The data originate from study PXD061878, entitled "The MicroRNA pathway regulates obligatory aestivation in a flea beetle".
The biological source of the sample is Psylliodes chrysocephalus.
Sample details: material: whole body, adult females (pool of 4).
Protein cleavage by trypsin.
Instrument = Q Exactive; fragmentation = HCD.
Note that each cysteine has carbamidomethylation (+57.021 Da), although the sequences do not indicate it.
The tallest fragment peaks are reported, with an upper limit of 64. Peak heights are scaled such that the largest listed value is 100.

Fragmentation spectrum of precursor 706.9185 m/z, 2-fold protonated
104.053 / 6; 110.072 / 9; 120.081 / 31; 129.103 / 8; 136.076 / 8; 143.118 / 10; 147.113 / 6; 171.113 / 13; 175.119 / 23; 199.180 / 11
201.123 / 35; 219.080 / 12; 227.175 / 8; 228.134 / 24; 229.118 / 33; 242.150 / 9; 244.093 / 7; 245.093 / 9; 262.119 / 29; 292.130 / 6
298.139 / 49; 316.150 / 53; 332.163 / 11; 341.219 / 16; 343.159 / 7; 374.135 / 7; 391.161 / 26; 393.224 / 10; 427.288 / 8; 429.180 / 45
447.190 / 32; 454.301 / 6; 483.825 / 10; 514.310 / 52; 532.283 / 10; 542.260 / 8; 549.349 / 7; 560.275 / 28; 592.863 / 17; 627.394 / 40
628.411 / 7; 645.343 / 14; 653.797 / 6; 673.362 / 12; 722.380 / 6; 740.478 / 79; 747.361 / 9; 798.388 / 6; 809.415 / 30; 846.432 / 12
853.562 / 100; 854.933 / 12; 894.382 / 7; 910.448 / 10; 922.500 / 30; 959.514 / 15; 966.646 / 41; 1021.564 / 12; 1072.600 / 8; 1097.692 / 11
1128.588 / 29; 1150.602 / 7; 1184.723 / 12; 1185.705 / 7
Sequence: DLSMIIILPNKR
Match confidence: 99%
Not ruled out: nothing close
Precursor mass error: +0.2 ppm
Bonds covered: 8 of 11
Source protein: Serpin domain-containing protein (PSYICH_LOCUS9422, A0A9P0D215)
Position in protein: 288-299
Neutral mass: 1411.822 Da
Ions assigned: M immonium at 104.05 | y(1) at 175.12 | internal II-CO at 199.18 | a(2) at 201.12 | internal SM at 219.08 | internal II at 227.18 | b(2) at 229.12 | b(3)-H2O at 298.14 | b(3) at 316.15 | internal LSM at 332.16 | y(7)²⁺ at 427.29 | b(4)-H2O at 429.18 | b(4) at 447.19 | y(8)²⁺ at 483.83 | y(4) at 514.31 | a(5) at 532.28 | b(5)-H2O at 542.26 | y(9)²⁺ at 549.35 | b(5) at 560.28 | y(10)²⁺ at 592.86 | y(5) at 627.39 | b(6) at 673.36 | y(6) at 740.48 | y(7) at 853.56 | y(8) at 966.65 | y(9) at 1097.69 | y(10) at 1184.72